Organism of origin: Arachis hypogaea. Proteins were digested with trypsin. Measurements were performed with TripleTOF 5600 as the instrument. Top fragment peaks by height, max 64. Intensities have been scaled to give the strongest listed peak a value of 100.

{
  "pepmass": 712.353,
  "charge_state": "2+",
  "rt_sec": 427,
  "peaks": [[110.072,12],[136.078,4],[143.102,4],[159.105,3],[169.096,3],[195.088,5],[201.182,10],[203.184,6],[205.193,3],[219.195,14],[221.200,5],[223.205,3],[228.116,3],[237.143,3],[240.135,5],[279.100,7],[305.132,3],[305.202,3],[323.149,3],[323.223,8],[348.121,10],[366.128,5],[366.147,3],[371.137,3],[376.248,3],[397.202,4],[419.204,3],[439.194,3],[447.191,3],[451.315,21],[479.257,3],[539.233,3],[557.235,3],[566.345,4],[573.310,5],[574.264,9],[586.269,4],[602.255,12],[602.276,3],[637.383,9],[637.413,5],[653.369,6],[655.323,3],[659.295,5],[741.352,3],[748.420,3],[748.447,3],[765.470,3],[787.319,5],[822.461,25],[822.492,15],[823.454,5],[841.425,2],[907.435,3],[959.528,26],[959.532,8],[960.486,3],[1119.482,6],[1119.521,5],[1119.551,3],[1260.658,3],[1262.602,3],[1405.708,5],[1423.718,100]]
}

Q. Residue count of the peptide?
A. The peptide has 9 residues.

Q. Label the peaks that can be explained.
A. 451.315 = y1, 959.532 = y5, 1260.658 = y8, 279.100 = b2, 366.128 = b3, 602.255 = b5, 748.420 = y3-17, 348.121 = b3-18, 447.191 = b4-18, 574.264 = a5, 1423.718 = prec, 439.194 = int(DSVH), 110.072 = immonium H, 136.078 = immonium Y

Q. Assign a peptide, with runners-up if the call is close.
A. YDSVHGQWK(+304.21)
Probability correct: 99%
Other contenders: none

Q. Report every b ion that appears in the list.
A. b2, b3 and b5.